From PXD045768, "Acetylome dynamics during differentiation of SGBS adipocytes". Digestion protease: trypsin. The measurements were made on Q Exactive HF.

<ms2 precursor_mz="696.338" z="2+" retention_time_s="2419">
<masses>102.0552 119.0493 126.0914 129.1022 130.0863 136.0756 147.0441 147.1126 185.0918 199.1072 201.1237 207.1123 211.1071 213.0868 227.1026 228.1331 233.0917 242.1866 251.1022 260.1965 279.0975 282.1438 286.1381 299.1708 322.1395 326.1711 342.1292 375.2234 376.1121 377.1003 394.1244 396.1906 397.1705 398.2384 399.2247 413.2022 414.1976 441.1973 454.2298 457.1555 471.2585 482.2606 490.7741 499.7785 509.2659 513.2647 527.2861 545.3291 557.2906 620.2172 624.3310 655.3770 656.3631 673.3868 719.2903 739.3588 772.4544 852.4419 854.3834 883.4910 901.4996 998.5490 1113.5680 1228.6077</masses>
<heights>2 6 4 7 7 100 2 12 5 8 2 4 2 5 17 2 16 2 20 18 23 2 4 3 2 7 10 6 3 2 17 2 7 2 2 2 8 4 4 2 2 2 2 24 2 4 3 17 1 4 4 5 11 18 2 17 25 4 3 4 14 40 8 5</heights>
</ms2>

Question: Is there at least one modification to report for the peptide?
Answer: Yes, this peptide has acetylation on K8.

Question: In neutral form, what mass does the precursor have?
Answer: Neutral mass: 1390.661 Da; formula: (m/z − 1.00728) × 2.

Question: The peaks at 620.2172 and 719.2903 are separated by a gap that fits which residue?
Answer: Subtraction gives 99.0731, which matches the residue mass of valine (V) (99.0684).

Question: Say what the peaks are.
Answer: y1 +K = 147.11; y2 +I = 260.20; y3 +D = 375.22; y4 +K(ac) = 545.33; y5 +Q = 673.39; y6 +V = 772.45; y7 +E = 901.50; y8 +P = 998.55; y8++ = 499.78; y9 +D = 1113.57; y9++ = 557.29; y10 +D = 1228.61; b2 +YD = 279.10; b3 +D = 394.12; b5 +PE = 620.22; b6 +V = 719.29; y1-H2O = 129.10; y1-NH3 = 130.09; y2-H2O = 242.19; y5-H2O = 655.38; y5-NH3 = 656.36; y7-H2O = 883.49; y8-H2O++ = 490.77; b3-H2O = 376.11; a2 = 251.10; int. DP-CO = 185.09; int. PE-CO = 199.11; int. DP = 213.09; int. PE = 227.10; int. VQ = 228.13; int. K(ac)D = 286.14; int. QK(ac) = 299.17; int. PEV = 326.17; int. DPE = 342.13; int. VQK(ac) = 398.24; int. K(ac)DI = 399.22; int. QK(ac)D = 414.20; int. DPEV = 441.20; int. PEVQ = 454.23; int. DDPE = 457.16; int. VQK(ac)D = 513.26; int. PEVQK(ac) = 624.33; int. PEVQK(ac)D = 739.36; E immonium = 102.06; K(ac)-NH3 immonium = 126.09; Y immonium = 136.08

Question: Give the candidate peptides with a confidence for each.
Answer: YDDPEVQK(ac)DIK (secure, 99%)

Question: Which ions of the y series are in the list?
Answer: y1, y2, y3, y4, y5, y6, y7, y8, y9 and y10.

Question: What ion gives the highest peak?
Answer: The ion Y immonium gives the peak at m/z 136.0756; it corresponds to the immonium ion of tyrosine.